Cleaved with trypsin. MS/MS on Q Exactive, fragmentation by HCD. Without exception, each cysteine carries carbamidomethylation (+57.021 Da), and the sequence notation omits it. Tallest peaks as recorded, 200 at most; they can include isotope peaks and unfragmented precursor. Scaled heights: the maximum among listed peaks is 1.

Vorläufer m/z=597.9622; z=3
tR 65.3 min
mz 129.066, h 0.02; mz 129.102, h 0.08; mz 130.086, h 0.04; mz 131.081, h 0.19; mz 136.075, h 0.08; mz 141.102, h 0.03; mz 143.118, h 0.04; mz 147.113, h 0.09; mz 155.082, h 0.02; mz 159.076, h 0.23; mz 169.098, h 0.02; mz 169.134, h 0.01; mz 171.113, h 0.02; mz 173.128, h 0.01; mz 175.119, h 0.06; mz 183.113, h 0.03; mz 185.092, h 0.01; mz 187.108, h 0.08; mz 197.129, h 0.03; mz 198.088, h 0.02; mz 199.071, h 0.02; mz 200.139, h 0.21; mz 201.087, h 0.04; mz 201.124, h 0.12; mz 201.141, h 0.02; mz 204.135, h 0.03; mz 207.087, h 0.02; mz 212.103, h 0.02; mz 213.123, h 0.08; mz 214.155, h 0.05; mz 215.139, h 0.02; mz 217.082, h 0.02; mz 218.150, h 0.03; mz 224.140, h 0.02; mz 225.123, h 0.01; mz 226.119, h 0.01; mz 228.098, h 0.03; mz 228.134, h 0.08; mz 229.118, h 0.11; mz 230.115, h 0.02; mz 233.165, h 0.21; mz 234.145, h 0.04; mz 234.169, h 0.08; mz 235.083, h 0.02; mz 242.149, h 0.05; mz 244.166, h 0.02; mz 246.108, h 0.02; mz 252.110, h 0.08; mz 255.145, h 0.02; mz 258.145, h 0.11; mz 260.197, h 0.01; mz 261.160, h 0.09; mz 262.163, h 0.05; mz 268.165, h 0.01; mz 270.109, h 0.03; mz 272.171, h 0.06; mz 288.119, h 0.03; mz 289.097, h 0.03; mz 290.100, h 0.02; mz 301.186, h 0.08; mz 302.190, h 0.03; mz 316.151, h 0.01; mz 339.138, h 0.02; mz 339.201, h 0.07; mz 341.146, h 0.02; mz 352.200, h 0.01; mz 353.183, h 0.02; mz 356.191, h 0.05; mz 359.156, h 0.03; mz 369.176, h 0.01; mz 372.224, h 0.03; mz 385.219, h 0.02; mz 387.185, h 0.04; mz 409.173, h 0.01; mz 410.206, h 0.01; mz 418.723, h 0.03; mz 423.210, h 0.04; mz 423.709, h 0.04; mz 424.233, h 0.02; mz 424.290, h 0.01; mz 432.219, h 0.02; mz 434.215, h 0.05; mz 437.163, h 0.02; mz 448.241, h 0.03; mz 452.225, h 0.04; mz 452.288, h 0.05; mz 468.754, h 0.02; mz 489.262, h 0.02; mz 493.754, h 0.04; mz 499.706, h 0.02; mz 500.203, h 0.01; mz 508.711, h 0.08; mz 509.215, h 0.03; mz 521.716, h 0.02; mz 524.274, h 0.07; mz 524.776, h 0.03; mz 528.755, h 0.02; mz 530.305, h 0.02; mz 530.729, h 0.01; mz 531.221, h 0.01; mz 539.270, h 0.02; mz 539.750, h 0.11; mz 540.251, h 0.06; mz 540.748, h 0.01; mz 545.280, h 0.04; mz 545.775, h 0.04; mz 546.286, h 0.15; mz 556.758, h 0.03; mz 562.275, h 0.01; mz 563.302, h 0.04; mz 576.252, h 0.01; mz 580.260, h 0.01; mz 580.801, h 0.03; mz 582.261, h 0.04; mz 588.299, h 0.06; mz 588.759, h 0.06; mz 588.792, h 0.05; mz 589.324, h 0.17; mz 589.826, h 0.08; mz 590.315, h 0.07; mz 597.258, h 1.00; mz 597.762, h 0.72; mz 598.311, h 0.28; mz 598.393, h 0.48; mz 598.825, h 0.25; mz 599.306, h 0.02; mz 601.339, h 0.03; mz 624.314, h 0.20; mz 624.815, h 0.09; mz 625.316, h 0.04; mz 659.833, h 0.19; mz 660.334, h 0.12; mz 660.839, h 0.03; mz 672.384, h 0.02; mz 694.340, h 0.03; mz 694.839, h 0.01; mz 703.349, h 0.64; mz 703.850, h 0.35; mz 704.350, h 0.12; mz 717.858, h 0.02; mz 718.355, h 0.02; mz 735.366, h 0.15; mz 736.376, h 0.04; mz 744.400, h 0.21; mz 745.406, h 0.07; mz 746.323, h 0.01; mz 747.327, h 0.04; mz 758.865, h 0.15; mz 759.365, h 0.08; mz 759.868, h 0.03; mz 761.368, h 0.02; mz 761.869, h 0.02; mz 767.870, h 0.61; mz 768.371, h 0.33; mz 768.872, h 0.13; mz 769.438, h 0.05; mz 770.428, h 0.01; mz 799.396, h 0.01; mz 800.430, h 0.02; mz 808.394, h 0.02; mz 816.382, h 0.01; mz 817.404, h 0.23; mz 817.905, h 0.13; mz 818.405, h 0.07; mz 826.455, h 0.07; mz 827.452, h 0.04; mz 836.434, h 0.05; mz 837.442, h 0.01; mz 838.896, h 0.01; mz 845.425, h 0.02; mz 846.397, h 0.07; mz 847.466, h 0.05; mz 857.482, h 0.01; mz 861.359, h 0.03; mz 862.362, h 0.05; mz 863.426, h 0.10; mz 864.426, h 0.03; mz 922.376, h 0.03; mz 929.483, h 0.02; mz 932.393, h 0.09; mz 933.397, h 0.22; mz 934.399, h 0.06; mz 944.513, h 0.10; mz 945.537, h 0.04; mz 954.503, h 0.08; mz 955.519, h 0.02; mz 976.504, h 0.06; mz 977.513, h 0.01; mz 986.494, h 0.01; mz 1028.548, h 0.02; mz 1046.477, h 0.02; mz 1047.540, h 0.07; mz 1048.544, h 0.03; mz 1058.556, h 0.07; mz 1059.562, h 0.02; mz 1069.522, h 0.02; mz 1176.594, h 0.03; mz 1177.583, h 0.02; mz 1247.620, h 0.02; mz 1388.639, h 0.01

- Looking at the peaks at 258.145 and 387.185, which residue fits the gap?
  The two peaks differ by 129.040; this matches glutamate (E), residue mass 129.043.

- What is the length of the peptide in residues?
  18 residues in total.

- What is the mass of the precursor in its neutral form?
  With 1.00728 as the proton mass, (m/z − 1.00728) × 3 = 1790.865 Da.

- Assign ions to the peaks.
  y1 (147.11), y2 (218.15), y6 (590.32), y8 (847.47), y8^2 (424.23), y9 (976.50), y10 (1047.54), y10^2 (524.27), y11 (1176.59), y11^2 (588.79), y12 (1247.62), y12^2 (624.31), y13^2 (659.83), y14^2 (703.35), y15^2 (767.87), y16^2 (817.40), b2 (159.08), b3 (258.15), b4 (387.19), y1-H2O (129.10), y1-NH3 (130.09), y2-H2O (200.14), y2-NH3 (201.12), y14-H2O^2 (694.34), y15-H2O^2 (758.87), y16-H2O^2 (808.39), b4-H2O (369.18), a2 (131.08), int AV-CO (143.12), int AV (171.11), int PS (185.09), int ES-H2O (199.07), int AE (201.09), int SAA-H2O (212.10), int ES (217.08), int VE (229.12), int SAA (230.12), int ESA-H2O (270.11), int ESA (288.12), int VES (316.15), int ESAA (359.16), y2-H2O+i (201.14), y10^2+i (524.78), y12^2+i (624.82), y12^2+2i (625.32), y13^2+i (660.33), y13^2+2i (660.84), y14-H2O^2+i (694.84), y14^2+i (703.85), y14^2+2i (704.35), y15-H2O^2+i (759.37), y15-H2O^2+2i (759.87), y15^2+i (768.37), y15^2+2i (768.87), y16^2+i (817.91), y16^2+2i (818.41), y9+i (977.51), y10+i (1048.54)

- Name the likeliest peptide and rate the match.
  SAVESAAEAETRPSTSAK
Certainty: very high, 99%

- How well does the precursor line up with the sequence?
  Error +0.1 ppm vs. calculated m/z 597.9622.

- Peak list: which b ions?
  b2, b3 and b4.

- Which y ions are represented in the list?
  y1, y2, y6, y8, y9, y10, y11, y12, y13, y14, y15 and y16.